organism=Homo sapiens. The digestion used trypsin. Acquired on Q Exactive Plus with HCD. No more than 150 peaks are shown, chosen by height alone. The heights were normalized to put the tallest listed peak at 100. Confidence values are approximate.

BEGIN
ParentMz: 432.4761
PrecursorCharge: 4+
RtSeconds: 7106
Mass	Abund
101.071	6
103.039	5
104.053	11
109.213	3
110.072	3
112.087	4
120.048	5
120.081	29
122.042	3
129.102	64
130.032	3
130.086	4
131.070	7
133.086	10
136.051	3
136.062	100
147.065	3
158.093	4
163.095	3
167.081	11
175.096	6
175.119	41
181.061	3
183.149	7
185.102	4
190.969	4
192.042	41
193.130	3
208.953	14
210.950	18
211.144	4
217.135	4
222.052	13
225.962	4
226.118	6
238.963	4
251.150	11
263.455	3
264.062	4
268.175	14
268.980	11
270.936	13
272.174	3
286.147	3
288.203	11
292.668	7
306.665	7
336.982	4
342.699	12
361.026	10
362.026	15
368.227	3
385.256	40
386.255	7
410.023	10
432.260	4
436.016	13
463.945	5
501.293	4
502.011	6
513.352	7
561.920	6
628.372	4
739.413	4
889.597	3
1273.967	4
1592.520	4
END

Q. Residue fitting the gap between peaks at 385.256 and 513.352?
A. gap=128.096; residue=lysine (K); residue mass=128.095

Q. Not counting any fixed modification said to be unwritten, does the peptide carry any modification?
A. Yes. Modification list: phosphorylation on S4.

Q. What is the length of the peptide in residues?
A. Number of residues: 13.

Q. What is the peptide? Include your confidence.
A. KRFS[Phospho]QMLQDKPLR [0.99]

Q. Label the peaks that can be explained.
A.
101.07  immonium Q
104.05  immonium M
112.09  immonium R-NH3
120.08  immonium F
158.09  y1-NH3
175.12  y1
193.13  y3^2
251.15  b4-H3PO4^2
268.18  b2-NH3
288.20  y2
368.23  y3-NH3
385.26  y3
386.26  y3 13C
501.29  b4-H3PO4
513.35  y4
628.37  y5
739.41  y6-NH3